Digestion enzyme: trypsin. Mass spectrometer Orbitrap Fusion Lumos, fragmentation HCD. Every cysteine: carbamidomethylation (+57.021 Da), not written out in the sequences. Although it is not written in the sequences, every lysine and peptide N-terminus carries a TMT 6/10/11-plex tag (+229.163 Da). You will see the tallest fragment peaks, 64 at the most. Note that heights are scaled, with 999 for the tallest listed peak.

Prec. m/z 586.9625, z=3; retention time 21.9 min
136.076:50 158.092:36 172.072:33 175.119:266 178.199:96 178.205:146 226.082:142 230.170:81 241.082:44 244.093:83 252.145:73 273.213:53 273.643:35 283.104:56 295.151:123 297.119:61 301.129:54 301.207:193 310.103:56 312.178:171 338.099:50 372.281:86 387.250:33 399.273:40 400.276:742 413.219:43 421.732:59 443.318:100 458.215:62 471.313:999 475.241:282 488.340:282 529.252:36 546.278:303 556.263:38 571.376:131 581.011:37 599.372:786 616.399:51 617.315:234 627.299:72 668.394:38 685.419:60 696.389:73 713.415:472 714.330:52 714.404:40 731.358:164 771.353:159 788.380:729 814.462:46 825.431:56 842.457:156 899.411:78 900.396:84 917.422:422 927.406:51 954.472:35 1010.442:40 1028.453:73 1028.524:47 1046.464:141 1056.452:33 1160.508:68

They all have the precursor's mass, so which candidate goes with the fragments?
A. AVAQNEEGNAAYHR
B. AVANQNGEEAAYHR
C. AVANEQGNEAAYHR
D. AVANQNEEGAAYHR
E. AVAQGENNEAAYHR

A. The matched b and y ions number 18 for A, 11 for B, 12 for C, 11 for D and 11 for E.

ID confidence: very strong, 99%
Fragment matches: 471.313 (b3+), 599.372 (b4+), 400.276 (b2+), 788.380 (y7+), 713.415 (b5+), 917.422 (y8+), 546.278 (y4+), 475.241 (y3+), 175.119 (y1+), 617.315 (y5+), 301.207 (b1+), 312.178 (y2+), 731.358 (y6+), 771.353 (y7-NH3+), 842.457 (b6+), 226.082 (int(NE-H2O)), 1046.464 (y9+), 571.376 (a4+), 295.151 (y2-NH3+), 443.318 (a3+), 372.281 (a2+), 900.396 (y8-NH3+), 244.093 (int(NE)), 230.170 (cleaved tag), 899.411 (y8-H2O+), 696.389 (b5-NH3+), 1028.453 (y9-H2O+), 1160.508 (y10+), 458.215 (y3-NH3+), 685.419 (a5+), 825.431 (b6-NH3+), 301.129 (int(YH)), 273.213 (a1+), 714.330 (y6-NH3+), 136.076 (Y immonium), 1028.524 (b8+), 814.462 (a6+), 529.252 (y4-NH3+), 158.092 (y1-NH3+), 954.472 (b7-NH3+), 273.643 (y4++), 172.072 (int(GN))